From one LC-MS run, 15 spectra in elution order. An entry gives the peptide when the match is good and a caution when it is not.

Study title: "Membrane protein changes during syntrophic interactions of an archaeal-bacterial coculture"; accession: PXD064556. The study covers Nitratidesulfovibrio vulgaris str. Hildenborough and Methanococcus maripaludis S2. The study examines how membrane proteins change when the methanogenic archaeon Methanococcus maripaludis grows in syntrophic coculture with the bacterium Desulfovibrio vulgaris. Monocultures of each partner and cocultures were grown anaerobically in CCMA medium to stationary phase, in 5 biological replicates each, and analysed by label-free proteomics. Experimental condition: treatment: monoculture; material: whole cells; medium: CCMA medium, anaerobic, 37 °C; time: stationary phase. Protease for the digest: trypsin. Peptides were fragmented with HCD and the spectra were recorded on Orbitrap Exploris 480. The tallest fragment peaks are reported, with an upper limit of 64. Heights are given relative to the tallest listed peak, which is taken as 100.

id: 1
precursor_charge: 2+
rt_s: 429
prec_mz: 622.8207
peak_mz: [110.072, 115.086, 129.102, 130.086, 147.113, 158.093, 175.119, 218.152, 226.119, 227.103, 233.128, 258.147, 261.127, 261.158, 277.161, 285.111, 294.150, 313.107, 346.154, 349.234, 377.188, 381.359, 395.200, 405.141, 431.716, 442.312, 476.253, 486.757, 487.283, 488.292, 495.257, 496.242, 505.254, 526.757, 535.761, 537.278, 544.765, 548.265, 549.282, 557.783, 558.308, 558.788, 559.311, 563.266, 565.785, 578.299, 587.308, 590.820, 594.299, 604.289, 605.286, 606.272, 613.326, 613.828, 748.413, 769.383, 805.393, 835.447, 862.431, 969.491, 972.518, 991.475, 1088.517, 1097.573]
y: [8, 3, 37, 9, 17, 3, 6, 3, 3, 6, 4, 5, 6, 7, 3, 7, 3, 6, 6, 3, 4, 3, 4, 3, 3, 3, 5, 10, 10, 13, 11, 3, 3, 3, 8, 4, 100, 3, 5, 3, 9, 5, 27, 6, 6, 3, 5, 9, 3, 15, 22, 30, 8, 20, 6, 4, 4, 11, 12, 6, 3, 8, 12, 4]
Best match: M(ox)KTVHEINEK
Reliability: 90%
What each peak is: 129.102 is y1-H2O, 147.113 is y1, 590.820 is prec-CH4SO^2, 130.086 is y1-NH3, 110.072 is H immonium, 969.491 is b8, 258.147 is y2-H2O, 476.253 is b4, 377.188 is b3, 769.383 is y6

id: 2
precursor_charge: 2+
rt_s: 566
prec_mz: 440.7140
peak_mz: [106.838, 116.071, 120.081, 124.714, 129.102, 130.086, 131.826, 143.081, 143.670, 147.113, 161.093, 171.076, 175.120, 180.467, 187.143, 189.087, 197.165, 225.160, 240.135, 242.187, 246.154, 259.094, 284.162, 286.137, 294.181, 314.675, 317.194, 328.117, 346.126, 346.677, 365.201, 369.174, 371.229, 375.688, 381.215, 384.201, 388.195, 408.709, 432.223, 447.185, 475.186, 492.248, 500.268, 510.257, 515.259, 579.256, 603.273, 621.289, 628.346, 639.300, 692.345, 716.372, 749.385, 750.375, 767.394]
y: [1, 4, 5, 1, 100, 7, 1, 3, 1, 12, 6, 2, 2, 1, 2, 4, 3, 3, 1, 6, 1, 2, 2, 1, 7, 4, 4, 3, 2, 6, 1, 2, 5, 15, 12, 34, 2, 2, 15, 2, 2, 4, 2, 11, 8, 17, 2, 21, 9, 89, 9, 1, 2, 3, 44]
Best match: STLM(ox)DAAR
Reliability: 75%
Alternatives: STIM(ox)DAAR - 10%
What each peak is, taking the likeliest candidate: 579.256 is y5, 432.223 is y4, 628.346 is y6-CH4SO, 692.345 is y6, 515.259 is y5-CH4SO, 161.093 is a2, 346.677 is y6^2, 189.087 is b2, 317.194 is y3, 314.675 is y6-CH4SO^2, 175.120 is y1, 284.162 is b3-H2O, 388.195 is y7-H2O^2, 171.076 is b2-H2O, 246.154 is y2
Probably co-isolated: LKEESFK (2+, m/z 440.74): 147.113 is y1, 242.187 is b2, 294.181 is y2, 371.229 is b3, 381.215 is y3, 510.257 is y4, 639.300 is y5, 767.394 is y6

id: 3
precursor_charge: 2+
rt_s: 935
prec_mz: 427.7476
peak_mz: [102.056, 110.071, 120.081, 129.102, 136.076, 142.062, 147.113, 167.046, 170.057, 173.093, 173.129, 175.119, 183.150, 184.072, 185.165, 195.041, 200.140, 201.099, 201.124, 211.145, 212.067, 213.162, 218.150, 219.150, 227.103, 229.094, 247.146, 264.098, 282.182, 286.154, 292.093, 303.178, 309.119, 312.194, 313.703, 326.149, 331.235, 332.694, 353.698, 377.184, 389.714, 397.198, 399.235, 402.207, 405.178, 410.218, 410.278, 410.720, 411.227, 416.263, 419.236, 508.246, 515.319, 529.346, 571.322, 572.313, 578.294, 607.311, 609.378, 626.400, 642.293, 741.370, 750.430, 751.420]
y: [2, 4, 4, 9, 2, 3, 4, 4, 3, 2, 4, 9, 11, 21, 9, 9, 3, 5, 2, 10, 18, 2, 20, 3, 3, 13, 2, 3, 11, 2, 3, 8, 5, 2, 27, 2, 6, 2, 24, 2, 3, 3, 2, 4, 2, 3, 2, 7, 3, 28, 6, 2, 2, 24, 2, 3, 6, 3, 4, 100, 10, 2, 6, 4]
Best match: NNPLLQR
Reliability: 99%
What each peak is: 626.400 is y5, 416.263 is y3, 313.703 is y5^2, 529.346 is y4, 212.067 is b2-NH3, 229.094 is b2, 183.150 is internal-PL-CO, 211.145 is internal-PL, 175.119 is y1, 303.178 is y2, 419.236 is prec-NH3^2, 201.099 is a2, 309.119 is b3-NH3, 609.378 is y5-NH3, 286.154 is y2-NH3, 326.149 is b3, 399.235 is y3-NH3

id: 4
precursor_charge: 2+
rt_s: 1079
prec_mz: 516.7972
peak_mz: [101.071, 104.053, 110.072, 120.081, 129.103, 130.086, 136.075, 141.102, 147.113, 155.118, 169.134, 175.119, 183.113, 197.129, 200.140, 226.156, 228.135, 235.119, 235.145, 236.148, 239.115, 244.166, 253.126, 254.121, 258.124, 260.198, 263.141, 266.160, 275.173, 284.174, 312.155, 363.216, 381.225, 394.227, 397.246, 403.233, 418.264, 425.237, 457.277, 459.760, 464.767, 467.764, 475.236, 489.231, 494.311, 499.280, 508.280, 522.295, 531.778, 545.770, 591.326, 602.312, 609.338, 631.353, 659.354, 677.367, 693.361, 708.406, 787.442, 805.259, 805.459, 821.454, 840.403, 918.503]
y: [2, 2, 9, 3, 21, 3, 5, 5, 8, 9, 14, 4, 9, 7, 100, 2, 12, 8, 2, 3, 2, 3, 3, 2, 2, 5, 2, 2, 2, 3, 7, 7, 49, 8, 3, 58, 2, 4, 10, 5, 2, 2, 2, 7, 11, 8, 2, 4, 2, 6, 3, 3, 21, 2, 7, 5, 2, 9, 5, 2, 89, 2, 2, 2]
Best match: NIPVDIPHK
Reliability: 99%
What each peak is: 200.140 is a2, 805.459 is y7, 403.233 is y7^2, 381.225 is y3, 609.338 is y5, 129.103 is y1-H2O, 169.134 is internal-PV-CO, 228.135 is b2, 494.311 is y4, 708.406 is y6, 110.072 is H immonium, 147.113 is y1, 235.119 is internal-PH, 394.227 is y7-H2O^2, 363.216 is y3-H2O, 197.129 is internal-PV, 312.155 is internal-PVD, 659.354 is internal-PVDIPH, 787.442 is y7-H2O, 425.237 is internal-IPVD, 522.295 is internal-PVDIP, 284.174 is y2, 130.086 is y1-NH3, 591.326 is y5-H2O, 508.280 is prec-NH3^2, 266.160 is y2-H2O

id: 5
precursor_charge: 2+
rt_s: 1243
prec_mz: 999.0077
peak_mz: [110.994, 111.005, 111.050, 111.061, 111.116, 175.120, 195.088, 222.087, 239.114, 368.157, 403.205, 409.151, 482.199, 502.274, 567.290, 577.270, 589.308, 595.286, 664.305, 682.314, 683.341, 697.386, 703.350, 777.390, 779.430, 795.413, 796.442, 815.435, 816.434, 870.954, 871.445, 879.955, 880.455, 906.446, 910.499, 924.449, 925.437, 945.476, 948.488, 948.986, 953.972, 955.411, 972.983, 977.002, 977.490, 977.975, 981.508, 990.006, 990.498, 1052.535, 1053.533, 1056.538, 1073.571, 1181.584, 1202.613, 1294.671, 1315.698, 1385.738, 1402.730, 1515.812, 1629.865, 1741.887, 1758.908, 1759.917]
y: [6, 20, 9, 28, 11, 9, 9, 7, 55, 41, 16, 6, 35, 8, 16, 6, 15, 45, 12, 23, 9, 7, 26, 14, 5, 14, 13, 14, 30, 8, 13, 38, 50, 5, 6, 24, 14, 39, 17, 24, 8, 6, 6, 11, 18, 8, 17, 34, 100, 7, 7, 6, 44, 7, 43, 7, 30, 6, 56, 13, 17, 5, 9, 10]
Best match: THENLSLEKEINSVNNR
Reliability: 99%
What each peak is: 990.498 is prec-NH3^2, 1402.730 is y12, 239.114 is b2, 880.455 is y15^2 isotope, 595.286 is b5, 1073.571 is y9, 1202.613 is y10, 368.157 is b3, 945.476 is y8, 879.955 is y15^2, 482.199 is b4, 990.006 is prec-H2O^2, 1315.698 is y11, 816.434 is y7, 703.350 is y6, 924.449 is b8, 948.986 is y16^2 isotope, 682.314 is b6, 1629.865 is y14, 948.488 is y16^2, 567.290 is a5, 403.205 is y3, 589.308 is y5, 777.390 is b7-H2O, 815.435 is y14^2, 1515.812 is y13, 871.445 is y15-NH3^2, 664.305 is b6-H2O, 1759.917 is y15 isotope, 1758.908 is y15, 175.120 is y1, 870.954 is y15-H2O^2, 502.274 is y4, 1294.671 is b11, 1181.584 is b10, 1053.533 is b9 isotope, 1052.535 is b9, 1056.538 is y9-NH3, 577.270 is b5-H2O, 906.446 is b8-H2O, 1741.887 is y15-NH3

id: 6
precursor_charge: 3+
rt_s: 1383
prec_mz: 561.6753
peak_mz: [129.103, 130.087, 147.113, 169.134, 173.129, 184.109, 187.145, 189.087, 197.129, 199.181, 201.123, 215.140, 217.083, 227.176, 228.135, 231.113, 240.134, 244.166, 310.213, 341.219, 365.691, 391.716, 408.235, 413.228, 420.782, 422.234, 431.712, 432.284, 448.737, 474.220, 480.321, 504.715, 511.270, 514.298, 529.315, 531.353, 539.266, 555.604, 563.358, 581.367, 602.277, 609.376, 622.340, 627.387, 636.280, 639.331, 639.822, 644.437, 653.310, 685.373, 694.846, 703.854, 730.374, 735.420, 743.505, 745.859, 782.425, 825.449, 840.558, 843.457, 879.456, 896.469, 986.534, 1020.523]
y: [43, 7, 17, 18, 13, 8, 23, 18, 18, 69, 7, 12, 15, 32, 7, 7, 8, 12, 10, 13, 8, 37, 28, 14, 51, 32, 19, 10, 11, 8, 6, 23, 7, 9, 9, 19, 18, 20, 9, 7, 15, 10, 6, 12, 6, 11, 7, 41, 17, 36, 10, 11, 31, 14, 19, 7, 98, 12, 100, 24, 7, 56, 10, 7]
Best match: SEKEQKIPVIVATLK
Reliability: 99%
What each peak is: 840.558 is y8, 420.782 is y8^2, 129.103 is y1-H2O, 644.437 is y6, 422.234 is b7^2, 730.374 is b6, 843.457 is b7, 743.505 is y7, 531.353 is y5, 189.087 is a2, 147.113 is y1, 602.277 is b5, 217.083 is b2, 413.228 is b7-H2O^2, 825.449 is b7-H2O, 432.284 is y4, 310.213 is internal-IPV, 514.298 is internal-KEQK, 474.220 is b4, 365.691 is b6^2, 130.087 is y1-NH3, 581.367 is internal-PVIVAT, 480.321 is internal-PVIVA
Probably co-isolated: LINPPMNVPK (2+, m/z 561.82): 227.176 is b2, 244.166 is y2, 341.219 is b3, 685.373 is y6, 782.425 is y7, 896.469 is y8

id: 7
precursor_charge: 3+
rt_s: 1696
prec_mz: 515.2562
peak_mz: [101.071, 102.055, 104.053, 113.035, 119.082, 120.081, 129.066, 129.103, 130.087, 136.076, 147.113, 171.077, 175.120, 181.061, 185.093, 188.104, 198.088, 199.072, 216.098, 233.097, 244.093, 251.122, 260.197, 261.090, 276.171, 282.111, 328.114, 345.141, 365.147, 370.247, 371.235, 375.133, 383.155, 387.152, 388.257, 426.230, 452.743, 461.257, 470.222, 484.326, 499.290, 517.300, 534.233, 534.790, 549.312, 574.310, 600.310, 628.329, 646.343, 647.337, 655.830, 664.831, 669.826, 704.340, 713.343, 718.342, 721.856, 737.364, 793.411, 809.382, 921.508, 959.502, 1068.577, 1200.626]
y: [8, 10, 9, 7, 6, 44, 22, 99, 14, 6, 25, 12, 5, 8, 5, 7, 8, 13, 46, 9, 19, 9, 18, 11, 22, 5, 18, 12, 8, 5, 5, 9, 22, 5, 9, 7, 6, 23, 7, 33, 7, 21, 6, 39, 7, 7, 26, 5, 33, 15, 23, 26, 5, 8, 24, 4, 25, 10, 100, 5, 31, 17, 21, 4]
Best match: TNEMFKFEEQLK
Reliability: 99%
What each peak is: 793.411 is y6, 129.103 is y1-H2O, 216.098 is b2, 120.081 is F immonium, 534.790 is y8^2, 646.343 is y5, 921.508 is y7, 664.831 is y10^2, 600.310 is y9^2, 721.856 is y11^2, 147.113 is y1, 713.343 is y11-NH3^2, 655.830 is y10-H2O^2, 461.257 is y7^2, 276.171 is internal-FK, 1068.577 is y8, 517.300 is y4, 244.093 is internal-NE, 260.197 is y2, 328.114 is b3-NH3, 130.087 is y1-NH3, 199.072 is b2-NH3, 345.141 is b3, 261.090 is internal-EM, 102.055 is E immonium, 388.257 is y3, 233.097 is internal-EM-CO, 375.133 is internal-NEM, 104.053 is M immonium, 101.071 is Q immonium, 198.088 is b2-H2O, 188.104 is a2, 499.290 is y4-H2O, 452.743 is y7-NH3^2, 628.329 is y5-H2O, 371.235 is y3-NH3, 387.152 is internal-EEQ, 370.247 is y3-H2O

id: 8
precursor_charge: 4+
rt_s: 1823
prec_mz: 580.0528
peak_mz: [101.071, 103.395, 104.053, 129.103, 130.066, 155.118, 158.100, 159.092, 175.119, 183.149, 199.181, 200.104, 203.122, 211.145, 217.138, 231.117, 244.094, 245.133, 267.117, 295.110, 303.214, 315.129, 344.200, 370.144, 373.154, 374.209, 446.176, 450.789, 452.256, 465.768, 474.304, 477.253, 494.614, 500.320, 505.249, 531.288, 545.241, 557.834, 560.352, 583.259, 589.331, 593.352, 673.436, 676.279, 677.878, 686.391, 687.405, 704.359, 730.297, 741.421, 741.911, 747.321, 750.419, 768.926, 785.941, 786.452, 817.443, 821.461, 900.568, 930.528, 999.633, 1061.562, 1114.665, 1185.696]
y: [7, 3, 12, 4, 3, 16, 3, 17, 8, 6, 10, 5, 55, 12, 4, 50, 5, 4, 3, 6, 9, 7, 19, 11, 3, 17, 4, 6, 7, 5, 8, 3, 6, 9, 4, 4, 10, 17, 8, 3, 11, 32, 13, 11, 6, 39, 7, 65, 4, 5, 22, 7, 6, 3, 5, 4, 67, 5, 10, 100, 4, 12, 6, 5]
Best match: MVNEAMAAQWADVNIIKEKR
Reliability: 99%
What each peak is: 203.122 is a2, 231.117 is b2, 686.391 is y11^2, 593.352 is y10^2, 741.911 is y12-NH3^2, 159.092 is W immonium, 557.834 is y9^2, 673.436 is y5, 104.053 is M immonium, 676.279 is b6, 900.568 is y7, 545.241 is b5, 500.320 is y8^2, 303.214 is y2, 175.119 is y1, 560.352 is y4, 747.321 is b7, 101.071 is Q immonium, 315.129 is internal-NEA, 750.419 is y12^2, 1114.665 is y9, 677.878 is y11-NH3^2, 450.789 is y7^2, 200.104 is internal-AQ, 1185.696 is y10, 244.094 is internal-NE, 741.421 is y12-H2O^2, 821.461 is y14^2, 785.941 is y13^2, 999.633 is y8, 730.297 is b7-NH3, 373.154 is internal-WAD
Probably co-isolated: VMLIDDSIVR (2+, m/z 580.82): 344.200 is b3, 474.304 is y4, 589.331 is y5, 704.359 is y6, 817.443 is y7, 930.528 is y8, 1061.562 is y9

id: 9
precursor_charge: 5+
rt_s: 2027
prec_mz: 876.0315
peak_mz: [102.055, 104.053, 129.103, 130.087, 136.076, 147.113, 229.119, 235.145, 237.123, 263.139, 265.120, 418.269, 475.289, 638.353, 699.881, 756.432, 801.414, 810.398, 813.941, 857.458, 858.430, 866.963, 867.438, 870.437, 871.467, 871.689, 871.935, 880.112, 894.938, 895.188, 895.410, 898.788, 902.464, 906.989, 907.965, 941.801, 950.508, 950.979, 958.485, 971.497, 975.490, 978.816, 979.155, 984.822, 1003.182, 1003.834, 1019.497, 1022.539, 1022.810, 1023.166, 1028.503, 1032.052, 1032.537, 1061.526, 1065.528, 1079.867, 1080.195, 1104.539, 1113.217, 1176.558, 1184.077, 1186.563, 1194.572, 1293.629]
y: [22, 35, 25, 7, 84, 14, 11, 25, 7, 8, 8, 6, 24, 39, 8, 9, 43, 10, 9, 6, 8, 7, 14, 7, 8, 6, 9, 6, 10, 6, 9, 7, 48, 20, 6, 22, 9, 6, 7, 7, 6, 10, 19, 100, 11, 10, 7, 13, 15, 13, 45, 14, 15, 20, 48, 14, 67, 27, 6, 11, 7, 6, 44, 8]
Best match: KGNEDGADAIISVKLDSVSYKSEETGEEMVEYTYYGTAVK
Reliability: 90%
What each peak is: 984.822 is b28^3, 136.076 is Y immonium, 902.464 is y8, 1065.528 is y9, 1028.503 is b29^3, 1194.572 is y10, 801.414 is y7, 638.353 is y6, 104.053 is M immonium, 1104.539 is b31^3, 129.103 is y1-H2O, 475.289 is y5, 941.801 is b27^3, 102.055 is E immonium, 1061.526 is b30^3, 147.113 is y1, 1176.558 is y10-H2O, 229.119 is internal-LD, 1293.629 is y11, 265.120 is internal-YT, 898.788 is b26^3, 237.123 is internal-YT-CO, 130.087 is y1-NH3, 418.269 is y4

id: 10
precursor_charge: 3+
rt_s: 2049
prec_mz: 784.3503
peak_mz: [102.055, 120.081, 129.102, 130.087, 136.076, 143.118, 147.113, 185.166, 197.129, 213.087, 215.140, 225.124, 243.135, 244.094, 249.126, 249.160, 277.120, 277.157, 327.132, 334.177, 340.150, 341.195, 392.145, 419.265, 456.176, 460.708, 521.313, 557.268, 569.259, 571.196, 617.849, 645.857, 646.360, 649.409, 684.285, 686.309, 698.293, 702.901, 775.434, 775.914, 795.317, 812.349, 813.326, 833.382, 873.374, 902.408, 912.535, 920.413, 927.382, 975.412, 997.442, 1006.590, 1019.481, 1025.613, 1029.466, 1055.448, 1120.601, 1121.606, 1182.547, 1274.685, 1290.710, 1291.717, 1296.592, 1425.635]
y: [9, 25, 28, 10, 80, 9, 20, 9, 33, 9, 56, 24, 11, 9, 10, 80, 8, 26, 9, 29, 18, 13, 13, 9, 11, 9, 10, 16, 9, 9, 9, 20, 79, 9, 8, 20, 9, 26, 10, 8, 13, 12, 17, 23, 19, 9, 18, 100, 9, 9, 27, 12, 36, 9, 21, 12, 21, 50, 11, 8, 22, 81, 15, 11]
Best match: EIDPDNELENYVSFETDGHK
Reliability: 99%
What each peak is: 920.413 is y8, 136.076 is Y immonium, 215.140 is a2, 1019.481 is y9, 129.102 is y1-H2O, 997.442 is y17^2, 120.081 is F immonium, 225.124 is b2-H2O, 833.382 is y7, 686.309 is y6, 147.113 is y1, 340.150 is b3-H2O, 813.326 is b7, 557.268 is y5, 1296.592 is y11, 341.195 is y3, 795.317 is b7-H2O, 1055.448 is b9, 243.135 is b2, 456.176 is internal-PDNE, 1182.547 is y10, 1425.635 is y12, 249.126 is internal-FE-CO, 130.087 is y1-NH3, 102.055 is a1, 327.132 is internal-PDN, 460.708 is y8^2, 902.408 is y8-H2O, 244.094 is internal-NE, 213.087 is internal-DP, 569.259 is internal-PDNEL, 684.285 is b6, 277.120 is internal-FE
Probably co-isolated: YIGIDENIKNFLK (2+, m/z 783.93): 277.157 is b2, 334.177 is b3, 521.313 is y4, 649.409 is y5, 1120.601 is y9, 1290.710 is y11

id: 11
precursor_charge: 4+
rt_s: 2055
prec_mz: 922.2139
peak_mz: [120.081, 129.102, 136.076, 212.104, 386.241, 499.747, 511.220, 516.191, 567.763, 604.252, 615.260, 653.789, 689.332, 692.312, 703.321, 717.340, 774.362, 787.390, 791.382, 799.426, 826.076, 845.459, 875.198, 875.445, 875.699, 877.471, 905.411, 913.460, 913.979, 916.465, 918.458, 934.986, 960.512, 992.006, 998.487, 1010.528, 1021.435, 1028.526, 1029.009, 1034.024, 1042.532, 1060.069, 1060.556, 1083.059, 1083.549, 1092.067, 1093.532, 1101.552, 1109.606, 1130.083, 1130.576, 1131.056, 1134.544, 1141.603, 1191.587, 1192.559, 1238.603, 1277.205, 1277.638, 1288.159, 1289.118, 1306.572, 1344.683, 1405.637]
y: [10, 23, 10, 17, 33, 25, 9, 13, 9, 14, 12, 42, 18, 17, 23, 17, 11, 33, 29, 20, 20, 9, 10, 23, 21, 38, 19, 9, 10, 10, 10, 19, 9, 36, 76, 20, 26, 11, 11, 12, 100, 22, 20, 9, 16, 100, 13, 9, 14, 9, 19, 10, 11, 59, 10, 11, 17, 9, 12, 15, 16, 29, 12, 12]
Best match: MATNKTPFRFEKYDQVVFSADVIPNPMNAAQR
Reliability: 60%
What each peak is: 998.487 is y9, 787.390 is y7, 499.747 is y9^2, 826.076 is b21^3, 1238.603 is b21^2, 1093.532 is b18-NH3^2, 1344.683 is b23^2, 1028.526 is b17^2, 136.076 is Y immonium, 120.081 is F immonium

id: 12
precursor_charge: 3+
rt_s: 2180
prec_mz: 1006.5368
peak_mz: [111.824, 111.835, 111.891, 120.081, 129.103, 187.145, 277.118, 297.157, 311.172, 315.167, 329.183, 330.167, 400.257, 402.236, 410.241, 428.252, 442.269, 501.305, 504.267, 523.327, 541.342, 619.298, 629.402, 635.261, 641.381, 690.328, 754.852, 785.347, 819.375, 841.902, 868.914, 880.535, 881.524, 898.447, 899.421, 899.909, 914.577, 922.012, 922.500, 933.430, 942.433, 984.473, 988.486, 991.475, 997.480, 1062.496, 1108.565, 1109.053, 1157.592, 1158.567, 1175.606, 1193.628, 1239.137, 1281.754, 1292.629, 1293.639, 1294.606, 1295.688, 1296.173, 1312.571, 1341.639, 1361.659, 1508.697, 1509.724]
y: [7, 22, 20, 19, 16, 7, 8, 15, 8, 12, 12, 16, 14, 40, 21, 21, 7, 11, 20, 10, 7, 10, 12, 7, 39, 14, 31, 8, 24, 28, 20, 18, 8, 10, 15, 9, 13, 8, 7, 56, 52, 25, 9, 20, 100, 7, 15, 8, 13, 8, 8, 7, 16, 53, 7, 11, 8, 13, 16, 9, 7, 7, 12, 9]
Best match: VGGTIIYDENIGEFEVPNGVTAIKVPASK
Reliability: 65%
Alternatives: VGGTIIYDENIGDFEIPNGVTAIKVPASK - 25%
What each peak is, taking the likeliest candidate: 1281.754 is y13, 402.236 is y4, 641.381 is y13^2, 410.241 is b5-H2O, 428.252 is b5, 120.081 is F immonium, 129.103 is a2, 1239.137 is y23^2, 297.157 is b4-H2O, 400.257 is a5, 914.577 is y9, 1157.592 is y22^2, 1295.688 is y24^2, 315.167 is b4, 629.402 is y6, 329.183 is internal-GGTI, 501.305 is y5, 523.327 is b6-H2O, 1158.567 is b11-NH3, 1175.606 is b11, 311.172 is internal-VPN, 922.012 is y18^2, 541.342 is b6, 1062.496 is b10, 1361.659 is b13

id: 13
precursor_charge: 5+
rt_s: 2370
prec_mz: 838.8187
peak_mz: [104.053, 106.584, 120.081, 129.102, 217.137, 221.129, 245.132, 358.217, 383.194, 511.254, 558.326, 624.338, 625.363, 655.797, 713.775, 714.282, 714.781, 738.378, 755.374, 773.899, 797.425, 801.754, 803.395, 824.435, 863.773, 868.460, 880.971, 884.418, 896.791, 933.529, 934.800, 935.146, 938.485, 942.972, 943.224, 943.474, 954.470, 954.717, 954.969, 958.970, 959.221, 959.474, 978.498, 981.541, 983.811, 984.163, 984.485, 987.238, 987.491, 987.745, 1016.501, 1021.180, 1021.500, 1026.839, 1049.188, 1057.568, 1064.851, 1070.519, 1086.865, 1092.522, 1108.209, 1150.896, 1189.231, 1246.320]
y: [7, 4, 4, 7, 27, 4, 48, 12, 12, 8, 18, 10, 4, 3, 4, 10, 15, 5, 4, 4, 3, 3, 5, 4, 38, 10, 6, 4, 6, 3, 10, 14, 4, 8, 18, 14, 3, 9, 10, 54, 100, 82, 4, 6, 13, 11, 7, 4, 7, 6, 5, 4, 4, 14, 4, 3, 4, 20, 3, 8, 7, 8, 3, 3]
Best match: MLIPGLDGAIMEM(ox)NVGEERELDLTAENAFGKRDPSQVK
Reliability: 55%
Alternatives: MLIPGLDGAIM(ox)EMNVGEERELDLTAENAFGKRDPSQVK - 45%
What each peak is, taking the likeliest candidate: 245.132 is b2, 863.773 is y23^3, 217.137 is a2, 1070.519 is y28^3, 558.326 is y5, 1026.839 is y27^3, 983.811 is y26^3, 358.217 is b3, 383.194 is internal-PGLD, 868.460 is b9, 934.800 is y25^3, 511.254 is internal-PGLDGA, 1150.896 is y31^3, 1092.522 is b20-H2O^2, 1108.209 is y29^3, 129.102 is y1-H2O, 104.053 is M immonium, 880.971 is y16^2, 896.791 is y24^3, 981.541 is b10, 738.378 is y13^2, 824.435 is y15^2, 773.899 is y14^2, 938.485 is y17^2, 625.363 is b6, 120.081 is F immonium, 1189.231 is y32^3, 801.754 is y21^3, 797.425 is b8

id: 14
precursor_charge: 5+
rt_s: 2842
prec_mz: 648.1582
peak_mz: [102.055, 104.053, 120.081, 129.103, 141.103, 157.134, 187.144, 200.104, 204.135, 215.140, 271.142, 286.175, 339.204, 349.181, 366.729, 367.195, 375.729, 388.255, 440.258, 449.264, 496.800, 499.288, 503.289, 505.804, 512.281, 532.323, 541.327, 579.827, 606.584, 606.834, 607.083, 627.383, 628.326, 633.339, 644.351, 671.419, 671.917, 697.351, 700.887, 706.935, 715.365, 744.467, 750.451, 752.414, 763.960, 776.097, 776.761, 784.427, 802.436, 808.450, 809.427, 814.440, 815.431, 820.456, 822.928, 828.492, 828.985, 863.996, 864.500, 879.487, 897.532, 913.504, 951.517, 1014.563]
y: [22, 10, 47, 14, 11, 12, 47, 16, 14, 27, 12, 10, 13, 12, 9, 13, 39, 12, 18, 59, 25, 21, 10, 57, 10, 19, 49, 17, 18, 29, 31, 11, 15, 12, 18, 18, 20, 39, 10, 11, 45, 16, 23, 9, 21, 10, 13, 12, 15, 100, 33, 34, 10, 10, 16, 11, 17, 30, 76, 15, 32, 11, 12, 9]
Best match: KAEGIESVPANLKAALDELENNSVLKDALGK
Reliability: 99%
What each peak is: 808.450 is y23^3, 715.365 is b7, 697.351 is b7-H2O, 814.440 is b8, 102.055 is E immonium, 499.288 is b5, 644.351 is y12^2, 579.827 is y11^2, 744.467 is y7, 822.928 is y15^2, 628.326 is b6, 129.103 is y1-H2O, 204.135 is y2, 388.255 is y4, 349.181 is b7-H2O^2, 913.504 is y26^3, 503.289 is y5, 776.097 is y22^3, 700.887 is y13^2, 1014.563 is y19^2, 752.414 is y21^3

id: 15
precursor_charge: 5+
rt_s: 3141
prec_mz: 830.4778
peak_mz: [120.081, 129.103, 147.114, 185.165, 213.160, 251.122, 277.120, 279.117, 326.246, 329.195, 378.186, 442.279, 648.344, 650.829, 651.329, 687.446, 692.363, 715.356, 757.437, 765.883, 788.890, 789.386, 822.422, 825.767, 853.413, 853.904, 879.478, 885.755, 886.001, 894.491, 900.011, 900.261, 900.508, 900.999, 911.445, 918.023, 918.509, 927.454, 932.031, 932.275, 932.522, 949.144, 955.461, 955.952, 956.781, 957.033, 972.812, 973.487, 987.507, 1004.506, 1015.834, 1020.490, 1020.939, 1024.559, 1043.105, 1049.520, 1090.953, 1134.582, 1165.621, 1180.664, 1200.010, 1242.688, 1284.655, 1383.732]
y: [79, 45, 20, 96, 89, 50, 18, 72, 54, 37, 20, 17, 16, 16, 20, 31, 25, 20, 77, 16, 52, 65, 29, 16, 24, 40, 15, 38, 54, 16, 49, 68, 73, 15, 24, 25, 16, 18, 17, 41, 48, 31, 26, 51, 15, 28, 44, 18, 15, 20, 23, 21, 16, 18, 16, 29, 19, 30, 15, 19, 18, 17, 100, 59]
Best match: VILVGAGPGDEGLITLKGVEAIKNADVIVYDDLIGEKLLK
Reliability: 60%
What each peak is: 185.165 is a2, 213.160 is b2, 326.246 is b3, 129.103 is y1-H2O, 687.446 is y6, 147.114 is y1, 1043.105 is b22-H2O^2